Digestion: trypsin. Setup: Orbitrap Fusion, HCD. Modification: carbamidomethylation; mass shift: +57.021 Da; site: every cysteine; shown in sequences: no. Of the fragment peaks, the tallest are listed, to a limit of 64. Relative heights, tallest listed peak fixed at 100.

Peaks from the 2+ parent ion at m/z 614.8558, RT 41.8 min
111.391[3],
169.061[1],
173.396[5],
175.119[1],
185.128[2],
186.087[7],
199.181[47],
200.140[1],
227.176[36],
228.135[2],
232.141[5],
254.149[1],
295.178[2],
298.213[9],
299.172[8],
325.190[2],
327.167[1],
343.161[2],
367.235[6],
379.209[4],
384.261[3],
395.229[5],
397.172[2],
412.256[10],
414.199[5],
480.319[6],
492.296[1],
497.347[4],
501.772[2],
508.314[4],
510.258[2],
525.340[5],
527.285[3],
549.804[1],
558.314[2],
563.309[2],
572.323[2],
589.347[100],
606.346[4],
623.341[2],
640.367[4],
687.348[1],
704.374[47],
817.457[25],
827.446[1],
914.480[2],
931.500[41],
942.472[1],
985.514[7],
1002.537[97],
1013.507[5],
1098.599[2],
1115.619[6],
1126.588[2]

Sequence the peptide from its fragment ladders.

The precursor, m/z 614.8558 with charge state 2+, has neutral mass 1227.697 Da.

The y ions, taken from the C-terminus, build up from water plus a proton (19.018):
y1 175.119: +156.101 = R
y2 232.141: +57.022 = G
y3 379.209: +147.068 = F
y4 492.296: +113.087 = L/I
y5 589.347: +97.051 = P
y6 704.374: +115.027 = D
y7 817.457: +113.083 = L/I
y8 931.500: +114.043 = N
y9 1002.537: +71.037 = A
y10 1115.619: +113.082 = L/I
Mass difference, last y ion to MH+: 113.09 = L/I

b series read N-terminus first; origin at a proton (1.007):
b2 227.176: +226.169 = possibly L/I + L/I
b3 298.213: +71.037 = A
b4 412.256: +114.043 = N
b5 525.340: +113.084 = L/I
b6 640.367: +115.027 = D

The sequence assigned to this spectrum is LLANLDPLFGR, and its computed mass is 1227.698 Da. Telling L from I takes more than these masses.

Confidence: confident, 99%
Labelled peaks:
ion	m/z
y1	175.12
int. LA	185.13
int. AN	186.09
a2	199.18
int. NL-CO	200.14
b2	227.18
int. NL	228.14
y2	232.14
y5 2+	295.18
b3	298.21
int. LAN	299.17
int. NLD	343.16
y3	379.21
a4	384.26
b4-NH3	395.23
b4	412.26
int. ANLD	414.20
y4	492.30
a5	497.35
y9 2+	501.77
b5-NH3	508.31
b5	525.34
y10-NH3 2+	549.80
y10 2+	558.31
y5-NH3	572.32
y5	589.35
p-NH3 2+	606.35
b6-NH3	623.34
b6	640.37
y6-NH3	687.35
y6	704.37
y7	817.46
y8-NH3	914.48
y8	931.50
y9-NH3	985.51
y9	1002.54
y10-NH3	1098.60
y10	1115.62